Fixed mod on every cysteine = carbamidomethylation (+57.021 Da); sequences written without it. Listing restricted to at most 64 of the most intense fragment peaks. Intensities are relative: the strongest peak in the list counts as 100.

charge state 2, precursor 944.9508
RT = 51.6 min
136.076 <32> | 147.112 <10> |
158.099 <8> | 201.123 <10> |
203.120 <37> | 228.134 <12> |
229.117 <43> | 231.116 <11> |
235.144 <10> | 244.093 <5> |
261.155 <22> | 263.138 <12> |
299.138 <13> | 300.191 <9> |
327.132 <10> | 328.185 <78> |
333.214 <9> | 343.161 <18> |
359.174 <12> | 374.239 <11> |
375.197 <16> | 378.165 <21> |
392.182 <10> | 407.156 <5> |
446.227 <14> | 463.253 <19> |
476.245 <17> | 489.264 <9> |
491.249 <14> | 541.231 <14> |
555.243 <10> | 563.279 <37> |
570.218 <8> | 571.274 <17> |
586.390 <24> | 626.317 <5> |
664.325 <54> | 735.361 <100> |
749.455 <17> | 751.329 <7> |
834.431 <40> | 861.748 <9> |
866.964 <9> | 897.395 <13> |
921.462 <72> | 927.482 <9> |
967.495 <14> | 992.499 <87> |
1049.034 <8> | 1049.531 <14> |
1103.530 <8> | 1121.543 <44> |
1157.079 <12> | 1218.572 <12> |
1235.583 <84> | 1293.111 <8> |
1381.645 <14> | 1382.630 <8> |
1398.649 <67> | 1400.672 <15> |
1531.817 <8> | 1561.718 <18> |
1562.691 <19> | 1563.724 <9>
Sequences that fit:
  IDVYYNEASVATSTNGGK (prob. 99%)
PTMs: none | Chemical formula: C81H125N21O31 | Theoretical neutral mass: 1887.8850 Da | Error: +1.1 ppm | Explained intensity: 72% | Bonds covered: 15 of 17 | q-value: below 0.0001 | From protein: Tubulin beta chain (100119733, A0A7M7GDN9) | Position in protein: 47-64 | Taxon: Nasonia vitripennis | Observed mass: 1887.887 Da
Peak labels: [(136.076, "immonium Y"), (147.112, "y1+"), (201.123, "a2+"), (229.117, "b2+"), (235.144, "int(VY-CO)"), (244.093, "int(NE)"), (261.155, "y3+"), (263.138, "int(VY)"), (299.138, "int(YY-CO)"), (300.191, "a3+"), (327.132, "int(YY)"), (328.185, "b3+"), (375.197, "y4+"), (378.165, "int(DVY)"), (407.156, "int(YNE)"), (463.253, "a4+"), (476.245, "y5+"), (491.249, "b4+"), (541.231, "int(DVYY)"), (563.279, "y6+"), (570.218, "int(YYNE)"), (664.325, "y7+"), (735.361, "y8+"), (751.329, "b6-NH3+"), (834.431, "y9+"), (897.395, "b7+"), (921.462, "y10+"), (992.499, "y11+"), (1103.530, "y12-H2O+"), (1121.543, "y12+"), (1235.583, "y13+"), (1398.649, "y14+"), (1561.718, "y15+")]

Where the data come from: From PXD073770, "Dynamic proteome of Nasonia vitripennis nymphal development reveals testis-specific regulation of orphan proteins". The material is from Nasonia vitripennis. Protease: trypsin. Data were collected on Q Exactive HF.